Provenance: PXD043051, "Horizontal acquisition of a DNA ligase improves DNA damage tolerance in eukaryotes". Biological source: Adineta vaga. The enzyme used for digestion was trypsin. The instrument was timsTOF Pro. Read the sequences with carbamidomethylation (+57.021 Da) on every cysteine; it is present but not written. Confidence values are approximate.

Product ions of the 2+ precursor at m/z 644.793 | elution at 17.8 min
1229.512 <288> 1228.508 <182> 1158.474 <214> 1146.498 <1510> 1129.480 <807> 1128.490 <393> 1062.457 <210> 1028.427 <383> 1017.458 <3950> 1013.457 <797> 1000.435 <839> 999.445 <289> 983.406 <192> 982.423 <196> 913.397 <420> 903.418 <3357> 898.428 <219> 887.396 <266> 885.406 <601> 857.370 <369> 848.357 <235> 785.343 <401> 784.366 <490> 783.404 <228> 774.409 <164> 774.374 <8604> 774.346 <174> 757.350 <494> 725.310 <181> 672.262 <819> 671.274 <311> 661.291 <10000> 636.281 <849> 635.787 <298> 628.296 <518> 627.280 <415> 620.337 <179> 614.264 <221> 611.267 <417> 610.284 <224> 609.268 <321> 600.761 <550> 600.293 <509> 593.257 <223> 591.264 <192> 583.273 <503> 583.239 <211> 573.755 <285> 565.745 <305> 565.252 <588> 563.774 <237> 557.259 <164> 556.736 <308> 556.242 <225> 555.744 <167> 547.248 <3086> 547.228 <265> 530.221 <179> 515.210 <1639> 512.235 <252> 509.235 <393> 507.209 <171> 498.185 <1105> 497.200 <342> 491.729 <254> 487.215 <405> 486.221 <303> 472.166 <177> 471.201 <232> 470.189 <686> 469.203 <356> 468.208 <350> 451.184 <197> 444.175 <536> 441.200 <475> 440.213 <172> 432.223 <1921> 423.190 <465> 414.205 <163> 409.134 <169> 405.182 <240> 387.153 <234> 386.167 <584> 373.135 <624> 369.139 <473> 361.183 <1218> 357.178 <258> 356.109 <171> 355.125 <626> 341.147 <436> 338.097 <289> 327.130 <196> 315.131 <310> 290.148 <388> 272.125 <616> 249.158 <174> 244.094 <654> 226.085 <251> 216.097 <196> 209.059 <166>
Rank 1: AAENELNDAADR (confidence 0.99)
Intensity explained: 76%
Backbone bonds with an ion: 10 of 11
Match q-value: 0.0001
Measured neutral mass: 1287.571 Da
Stretches of unproven order: D11-R12
Annotated peaks:
mz,ion
216.10,EN-CO internal
226.09,EN-H2O internal
244.09,EN internal
272.13,b3
290.15,y2
315.13,AEN internal
355.13,ENE-H2O internal
357.18,NEL internal
361.18,y3
369.14,b4-NH3
373.14,ENE internal
386.17,b4
414.21,y4-H2O
432.22,y4
444.18,AENE internal
486.22,ENEL internal
487.22,a5
497.20,b5-H2O
498.19,b5-NH3
509.24,y9++
515.21,b5
530.22,y5-NH3
547.25,y5
573.76,y10++
600.76,y11-NH3++
609.27,y11++
610.28,b6-H2O
611.27,b6-NH3
628.30,b6
635.79,prec-H2O++
636.28,prec-NH3++
661.29,y6
725.31,b7-NH3
757.35,y7-NH3
774.37,y7
857.37,b8
885.41,y8-H2O
903.42,y8
982.42,b10-NH3
999.45,b10
1000.44,y9-NH3
1017.46,y9
1128.49,y10-H2O
1129.48,y10-NH3
1146.50,y10